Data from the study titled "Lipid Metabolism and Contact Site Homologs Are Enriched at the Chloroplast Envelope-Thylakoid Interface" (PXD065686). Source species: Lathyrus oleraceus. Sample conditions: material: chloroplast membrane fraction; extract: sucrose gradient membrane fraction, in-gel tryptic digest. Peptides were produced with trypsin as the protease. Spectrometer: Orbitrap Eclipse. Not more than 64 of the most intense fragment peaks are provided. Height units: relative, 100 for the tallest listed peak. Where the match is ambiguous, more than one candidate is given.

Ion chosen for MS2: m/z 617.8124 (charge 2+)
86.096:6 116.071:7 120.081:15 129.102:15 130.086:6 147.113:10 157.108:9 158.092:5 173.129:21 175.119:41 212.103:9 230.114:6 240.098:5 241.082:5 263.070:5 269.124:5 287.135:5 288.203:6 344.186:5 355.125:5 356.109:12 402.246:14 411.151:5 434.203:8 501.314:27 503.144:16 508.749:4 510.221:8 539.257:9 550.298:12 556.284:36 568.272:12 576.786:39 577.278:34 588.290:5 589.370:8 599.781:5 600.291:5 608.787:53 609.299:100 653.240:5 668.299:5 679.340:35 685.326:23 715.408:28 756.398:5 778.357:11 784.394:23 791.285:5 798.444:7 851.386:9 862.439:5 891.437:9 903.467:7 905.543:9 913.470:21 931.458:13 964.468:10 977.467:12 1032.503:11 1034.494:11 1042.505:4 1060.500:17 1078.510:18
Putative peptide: RNLGDEVFER
Conf.: 99%
Chemical formula: C52H83N17O18
Monoisotopic mass: 1233.6102 Da
Intensity explained: 47%
Cleavages seen: 8 of 9
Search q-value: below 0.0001
From protein: Protoporphyrinogen oxidase (KIW84_064321, A0A9D5A5Z7)
Position in protein: 208-217
Protein's organism: Pisum sativum
Measured neutral mass: 1233.610 Da
Order not shown by the fragments: G4-D5
Peak assignments: 175.119 is y1 +R | 550.298 is y4 +VFE | 679.340 is y5 +E | 851.386 is y7 +GD | 964.468 is y8 +L | 1078.510 is y9 +N | 556.284 is b5 | 685.326 is b6 +E | 784.394 is b7 +V | 931.458 is b8 +F | 1060.500 is b9 +E | 157.108 is y1-H2O | 158.092 is y1-NH3 | 287.135 is y2-NH3 | 434.203 is y3-NH3 | 539.257 is b5-NH3 | 668.299 is b6-NH3 | 1042.505 is b9-H2O | 756.398 is a7 | 903.467 is a8 | 1032.503 is a9 | 609.299 is prec-NH3++ | 86.096 is immonium L/I | 120.081 is immonium F
Apparently also in the isolation window: QEDM(+15.99)VDVNLR, charge 2, m/z 617.79; its peaks: 288.203 is y2 | 402.246 is y3 | 501.314 is y4 | 715.408 is y6 | 862.439 is y7 | 977.467 is y8